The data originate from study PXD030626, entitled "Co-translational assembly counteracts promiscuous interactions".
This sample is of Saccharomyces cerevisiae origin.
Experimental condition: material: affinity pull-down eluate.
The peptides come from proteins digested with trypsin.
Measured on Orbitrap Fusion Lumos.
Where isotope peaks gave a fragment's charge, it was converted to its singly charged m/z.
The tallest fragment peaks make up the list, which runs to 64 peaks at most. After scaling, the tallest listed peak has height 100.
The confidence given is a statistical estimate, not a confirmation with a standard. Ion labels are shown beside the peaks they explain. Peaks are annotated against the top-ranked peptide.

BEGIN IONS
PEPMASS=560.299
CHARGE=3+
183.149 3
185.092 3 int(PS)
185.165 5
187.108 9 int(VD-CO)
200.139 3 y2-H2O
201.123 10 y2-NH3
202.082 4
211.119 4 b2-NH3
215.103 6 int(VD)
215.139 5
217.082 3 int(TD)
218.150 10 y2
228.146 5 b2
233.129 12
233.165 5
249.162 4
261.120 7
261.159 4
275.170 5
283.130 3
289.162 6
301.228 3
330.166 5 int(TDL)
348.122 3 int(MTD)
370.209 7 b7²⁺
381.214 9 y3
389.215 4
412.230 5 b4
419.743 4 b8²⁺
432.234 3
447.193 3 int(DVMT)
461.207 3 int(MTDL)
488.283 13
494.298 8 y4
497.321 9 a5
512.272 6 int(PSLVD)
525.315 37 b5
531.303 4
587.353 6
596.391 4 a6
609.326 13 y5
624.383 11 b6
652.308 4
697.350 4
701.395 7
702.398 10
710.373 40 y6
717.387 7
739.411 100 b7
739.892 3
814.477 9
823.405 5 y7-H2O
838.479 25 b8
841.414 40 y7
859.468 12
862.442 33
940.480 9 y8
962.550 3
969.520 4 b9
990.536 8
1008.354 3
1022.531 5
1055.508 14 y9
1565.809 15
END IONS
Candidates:
1. ARPSLVDVMTDLYAK (99%)
Mods: none; Molecular formula: C74H123N19O23S; Calculated mass: 1677.8760 Da; Intensity explained: 66%; Backbone bonds with an ion: 11 of 14; From protein: Transcription initiation factor TFIID subunit 3 (TAF3, Q12297); Species: Saccharomyces cerevisiae; Measured neutral mass: 1677.875 Da